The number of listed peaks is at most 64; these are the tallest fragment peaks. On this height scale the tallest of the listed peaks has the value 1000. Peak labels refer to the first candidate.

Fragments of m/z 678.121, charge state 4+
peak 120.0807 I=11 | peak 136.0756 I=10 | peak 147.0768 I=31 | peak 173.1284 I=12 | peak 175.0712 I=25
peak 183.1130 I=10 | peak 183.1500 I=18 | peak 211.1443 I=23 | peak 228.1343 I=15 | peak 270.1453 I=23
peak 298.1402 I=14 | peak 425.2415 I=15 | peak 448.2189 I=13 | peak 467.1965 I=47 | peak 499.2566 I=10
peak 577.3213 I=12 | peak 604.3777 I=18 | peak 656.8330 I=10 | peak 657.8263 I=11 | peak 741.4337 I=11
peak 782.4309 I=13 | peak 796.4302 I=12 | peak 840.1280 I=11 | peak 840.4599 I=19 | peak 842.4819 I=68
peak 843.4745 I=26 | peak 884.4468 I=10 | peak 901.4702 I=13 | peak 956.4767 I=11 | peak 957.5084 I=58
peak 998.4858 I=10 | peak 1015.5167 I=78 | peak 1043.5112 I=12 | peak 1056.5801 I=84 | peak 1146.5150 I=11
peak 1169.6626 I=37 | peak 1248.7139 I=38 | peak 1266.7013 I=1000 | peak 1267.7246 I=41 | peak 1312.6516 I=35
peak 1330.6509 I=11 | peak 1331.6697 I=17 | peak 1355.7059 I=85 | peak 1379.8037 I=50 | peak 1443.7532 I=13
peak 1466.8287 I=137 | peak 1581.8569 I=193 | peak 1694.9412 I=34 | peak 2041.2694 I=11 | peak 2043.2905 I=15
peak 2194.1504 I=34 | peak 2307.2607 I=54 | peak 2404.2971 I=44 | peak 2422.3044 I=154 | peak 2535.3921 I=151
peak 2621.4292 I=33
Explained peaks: y5 (604.38); y6 (741.43); y7 (842.48); y8 (957.51); y9 (1056.58); y10 (1169.66); y12 (1379.80); y13 (1466.83); y14 (1581.86); y15 (1694.94); y21 (2422.30); y22 (2535.39); b2 (175.07); b8 (901.47); b9 (1015.52); b12 (1330.65); b13 (1443.75); y11-H2O (1248.71); y21-H2O (2404.30); b3-H2O (270.15); b8-NH3 (884.45); b9-NH3 (998.49); b9-H2O(2+) (499.26); b12-H2O (1312.65); b12-H2O(2+) (656.83); a2 (147.08); internal LP-CO (183.15); internal LP (211.14); internal LN (228.13); internal PLVD (425.24)
Peptide matches:
- SSLNLRETNLDSLPLVDTHSKRTL - 0.99
PTMs: none
Chemical formula: C115H197N35O40
Bonds covered: 14 of 23
Neutral mass: 2708.455 Da
Stretches of unproven order: N4-T8, S20-L24

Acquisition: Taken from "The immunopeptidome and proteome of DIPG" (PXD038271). The specimen is from Homo sapiens. Cell pellets lysed in IGEPAL buffer; serial immunoaffinity capture (BB7.2 then W6/32); acid elution, 5 kDa filter, C18 desalting, iRT spike; nanoLC-MS/MS on Q Exactive Plus, DDA, HCD. Experimental condition: strain: SU-DIPG35; material: cultured cells; health: diffuse intrinsic pontine glioma; medium: tumor stem medium; extract: HLA-A2 peptide pull-down (BB7.2); method: Q Exactive Plus, nanoLC-MS/MS DDA. Data were acquired on peptides that had not been treated with a protease.